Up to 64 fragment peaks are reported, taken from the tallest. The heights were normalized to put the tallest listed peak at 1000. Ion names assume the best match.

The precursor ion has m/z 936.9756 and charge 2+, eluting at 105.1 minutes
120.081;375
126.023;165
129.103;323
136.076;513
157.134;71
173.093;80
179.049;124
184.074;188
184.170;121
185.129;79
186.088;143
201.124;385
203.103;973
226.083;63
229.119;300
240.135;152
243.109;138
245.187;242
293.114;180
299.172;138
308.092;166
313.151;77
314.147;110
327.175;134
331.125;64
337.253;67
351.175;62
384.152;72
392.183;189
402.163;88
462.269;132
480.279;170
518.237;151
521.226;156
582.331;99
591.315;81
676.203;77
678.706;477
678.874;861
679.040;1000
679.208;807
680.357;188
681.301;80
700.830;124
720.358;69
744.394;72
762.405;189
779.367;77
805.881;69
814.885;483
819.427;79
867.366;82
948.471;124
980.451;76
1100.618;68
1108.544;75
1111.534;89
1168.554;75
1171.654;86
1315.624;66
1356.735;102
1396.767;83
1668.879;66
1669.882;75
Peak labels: 245.187 (y2), 229.119 (b2), 392.183 (b3), 521.226 (b4), 762.405 (b6), 819.427 (b7), 948.471 (b8), 1111.534 (b9), 1168.554 (b10), 1315.624 (b11), 779.367 (b13²⁺), 814.885 (b14²⁺), 744.394 (b6-H2O), 805.881 (b14-H2O²⁺), 201.124 (a2), 299.172 (NAI internal), 314.147 (QNA internal), 120.081 (immonium F), 136.076 (immonium Y)
Leading candidate: DLYEKLGEYGFQNAIL [confident]
Elemental formula: C87H129N19O27
Monoisotopic mass: 1871.9305 Da
Precursor error: +3.3 ppm
Cleavages seen: 11 of 15
Organism: Mus musculus
Residues whose order the peaks leave open: D1-L2, K5-L6, Q12-N13

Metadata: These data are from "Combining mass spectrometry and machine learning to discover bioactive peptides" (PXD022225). The sample was sourced from Mus musculus. The peptides were measured without protease digestion. Precursor fragmentation: HCD.